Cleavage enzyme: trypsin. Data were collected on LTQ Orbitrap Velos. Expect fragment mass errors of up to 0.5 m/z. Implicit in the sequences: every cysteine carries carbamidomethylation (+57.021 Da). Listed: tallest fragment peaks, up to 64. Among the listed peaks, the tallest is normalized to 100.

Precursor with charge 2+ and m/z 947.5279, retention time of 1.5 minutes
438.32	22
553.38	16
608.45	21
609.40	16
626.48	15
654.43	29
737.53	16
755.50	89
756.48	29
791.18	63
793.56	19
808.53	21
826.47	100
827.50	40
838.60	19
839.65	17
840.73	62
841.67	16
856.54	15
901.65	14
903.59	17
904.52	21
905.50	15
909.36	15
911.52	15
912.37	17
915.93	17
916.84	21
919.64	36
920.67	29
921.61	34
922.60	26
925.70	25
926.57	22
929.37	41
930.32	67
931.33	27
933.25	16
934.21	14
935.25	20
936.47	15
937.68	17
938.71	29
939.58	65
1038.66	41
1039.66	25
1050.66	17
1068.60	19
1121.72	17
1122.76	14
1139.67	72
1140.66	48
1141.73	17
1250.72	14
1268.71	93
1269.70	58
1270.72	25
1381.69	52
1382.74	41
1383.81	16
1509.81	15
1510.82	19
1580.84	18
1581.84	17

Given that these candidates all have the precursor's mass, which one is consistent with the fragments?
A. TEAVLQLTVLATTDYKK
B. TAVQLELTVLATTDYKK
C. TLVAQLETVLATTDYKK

Option C. Tally of matched b and y ions: 11 for A, 12 for B and 17 for C.

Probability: 99%
Interpreted peaks: 438.32 (y3), 553.38 (y4), 608.45 (b6-H2O), 626.48 (b6), 654.43 (y5), 737.53 (b7-H2O), 755.50 (b7 or y6), 791.18 (y14^2+), 808.53 (y7-H2O), 826.47 (y7), 827.50 (y7 isotope), 838.60 (b8-H2O), 840.73 (y15^2+), 856.54 (b8), 938.71 (parent-H2O^2+), 939.58 (y8), 1038.66 (y9), 1039.66 (y9 isotope), 1050.66 (b10-H2O), 1068.60 (b10), 1121.72 (b11-H2O), 1122.76 (b11-H2O isotope), 1139.67 (y10), 1140.66 (y10 isotope), 1250.72 (y11-H2O), 1268.71 (y11), 1269.70 (y11 isotope), 1381.69 (y12), 1382.74 (y12 isotope), 1509.81 (y13), 1580.84 (y14), 1581.84 (y14 isotope)